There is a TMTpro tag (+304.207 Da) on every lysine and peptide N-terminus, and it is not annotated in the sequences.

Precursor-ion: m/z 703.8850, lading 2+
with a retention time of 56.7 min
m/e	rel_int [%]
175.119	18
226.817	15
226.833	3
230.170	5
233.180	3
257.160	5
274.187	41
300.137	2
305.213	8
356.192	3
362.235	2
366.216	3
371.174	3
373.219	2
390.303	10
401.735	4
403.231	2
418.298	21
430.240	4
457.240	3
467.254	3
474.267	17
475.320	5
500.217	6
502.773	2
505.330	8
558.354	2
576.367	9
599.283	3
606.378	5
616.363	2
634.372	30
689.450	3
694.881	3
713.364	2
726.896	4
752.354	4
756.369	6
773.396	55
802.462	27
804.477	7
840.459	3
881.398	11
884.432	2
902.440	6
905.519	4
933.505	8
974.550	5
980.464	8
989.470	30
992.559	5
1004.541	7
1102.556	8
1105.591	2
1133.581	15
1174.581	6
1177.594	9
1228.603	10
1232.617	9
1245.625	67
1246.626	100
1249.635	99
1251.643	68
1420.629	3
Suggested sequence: LSEPAMAEVR
Match confidence: 99%
Precursor mass error: -0.4 ppm; Bond coverage: 8 of 9; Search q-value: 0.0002; Protein match: Putative oligopeptide transport system ATP-binding protein (appD, Q6ML33); Protein positions: 81-90; Observed mass: 1405.755 Da
Interpreted peaks: y1 (175.119); y2-NH3 (257.160); y2 (274.187); internal-PAM (300.137); intact tag (305.213); internal-PAMA (371.174); a1 (390.303); y3 (403.231); b1 (418.298); y4-NH3 (457.240); y4 (474.267); internal-PAMAE (500.217); b2 (505.330); internal-PAMAEV (599.283); a3 (606.378); b3-H2O (616.363); b3 (634.372); parent-H2O++ (694.881); y7-NH3 (756.369); y7 (773.396); b5 (802.462); y8-H2O (884.432); y8 (902.440); b6 (933.505); y9 (989.470); b7 (1004.541); a8 (1105.591); b8 (1133.581)

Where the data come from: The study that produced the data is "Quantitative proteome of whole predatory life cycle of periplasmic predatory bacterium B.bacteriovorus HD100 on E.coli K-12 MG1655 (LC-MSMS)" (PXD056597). Species sampled: Bdellovibrio bacteriovorus HD100. Recorded for this sample: strain: HD100 and K-12 MG1655; material: cell pellet; genotype: wild type; medium: Ca/HEPES buffer. Proteins were proteolysed with trypsin. Instrument of acquisition: Orbitrap Fusion Lumos.